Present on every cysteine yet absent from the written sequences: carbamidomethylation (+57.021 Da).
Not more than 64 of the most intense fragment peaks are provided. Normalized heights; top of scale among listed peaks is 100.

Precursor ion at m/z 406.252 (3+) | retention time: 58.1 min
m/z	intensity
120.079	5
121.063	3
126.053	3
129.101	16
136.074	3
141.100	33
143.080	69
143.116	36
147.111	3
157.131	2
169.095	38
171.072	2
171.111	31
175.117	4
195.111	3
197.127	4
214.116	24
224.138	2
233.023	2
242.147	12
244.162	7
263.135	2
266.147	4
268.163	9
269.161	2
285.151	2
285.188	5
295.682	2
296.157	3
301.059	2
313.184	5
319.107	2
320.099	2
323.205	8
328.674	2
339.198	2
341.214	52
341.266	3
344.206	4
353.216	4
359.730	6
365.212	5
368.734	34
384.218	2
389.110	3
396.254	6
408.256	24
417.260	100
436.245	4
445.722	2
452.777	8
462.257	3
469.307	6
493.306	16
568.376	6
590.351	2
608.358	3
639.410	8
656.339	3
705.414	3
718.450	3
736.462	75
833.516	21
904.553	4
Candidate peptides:
* AAAVAPPAVKPPK	very strong, 99%
Calculated mass: 1215.7339 Da
Bond coverage: 11 of 12
Order taken from the database: none
Interpreted peaks: y1 = 147.111, y2 = 244.162, y3 = 341.214, y3 2+ = 171.111, y4 = 469.307, y5 = 568.376, y6 = 639.410, y7 = 736.462, y7 2+ = 368.734, y8 = 833.516, y8 2+ = 417.260, y9 = 904.553, y9 2+ = 452.777, b2 = 143.080, b3 = 214.116, b4 = 313.184, b5 = 384.218, y1-H2O = 129.101, y3-H2O = 323.205, a4 = 285.188, AP-CO internal = 141.100, AP internal = 169.095, PP internal = 195.111, AAV internal = 242.147, APP internal = 266.147, VAP internal = 268.163, AVAP internal = 339.198, VAPP internal = 365.212, PAVK internal = 396.254, PPAVK internal = 493.306

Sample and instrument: Conditions of this sample: organism: Nicotiana benthamiana. Peptides were produced with trypsin as the protease. Instrument: Orbitrap Exploris 480; fragmentation: HCD.